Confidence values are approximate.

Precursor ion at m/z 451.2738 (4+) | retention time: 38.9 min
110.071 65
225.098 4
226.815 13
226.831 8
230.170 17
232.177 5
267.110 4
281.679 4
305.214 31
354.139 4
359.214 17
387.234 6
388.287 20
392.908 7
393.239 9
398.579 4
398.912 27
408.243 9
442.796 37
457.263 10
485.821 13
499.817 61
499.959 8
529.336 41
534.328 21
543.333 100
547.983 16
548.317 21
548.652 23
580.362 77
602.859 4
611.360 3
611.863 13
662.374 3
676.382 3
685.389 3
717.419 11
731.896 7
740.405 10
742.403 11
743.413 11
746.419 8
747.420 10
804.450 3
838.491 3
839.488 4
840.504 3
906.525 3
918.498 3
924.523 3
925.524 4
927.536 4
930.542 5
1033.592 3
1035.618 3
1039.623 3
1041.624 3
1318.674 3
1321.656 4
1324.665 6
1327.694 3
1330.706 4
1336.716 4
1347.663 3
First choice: (tmtpro)-FK(tmtpro)NSHEK(tmtpro)
Estimated probability: 0.99
Competing matches: none found
Monoisotopic mass: 1801.0668 Da | Error: -0.4 ppm | Matched intensity: 55% | Source protein: GTP pyrophosphokinase (Bd1570, Q6MMQ6) | Taxon: Bdellovibrio bacteriovorus | Order not fixed by the main ion series: F1-K2
Annotated peaks:
- 543.333: b4++
- 580.362: y2
- 110.071: imm. H
- 499.817: b3++
- 442.796: b2++
- 305.214: whole tag
- 534.328: b4-H2O++
- 359.214: y3++
- 611.863: b5++
- 717.419: y3
- 408.243: b5+++
- 267.110: int. HE
- 225.098: int. SH
- 602.859: b5-H2O++
- 354.139: int. SHE
- 281.679: y2-H2O++
- 804.450: y4
- 918.498: y5
- 676.382: b6++

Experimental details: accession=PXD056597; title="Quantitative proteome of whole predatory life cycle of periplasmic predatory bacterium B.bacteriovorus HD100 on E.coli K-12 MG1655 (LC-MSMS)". The sample under study is from Bdellovibrio bacteriovorus HD100. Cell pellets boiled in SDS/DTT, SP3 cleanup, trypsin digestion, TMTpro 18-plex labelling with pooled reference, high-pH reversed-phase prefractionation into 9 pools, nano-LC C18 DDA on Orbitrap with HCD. Conditions of this sample: strain: HD100 and K-12 MG1655; material: cell pellet; genotype: wild type; medium: Ca/HEPES buffer. Proteolytic enzyme: trypsin. Data acquired on Orbitrap Fusion Lumos.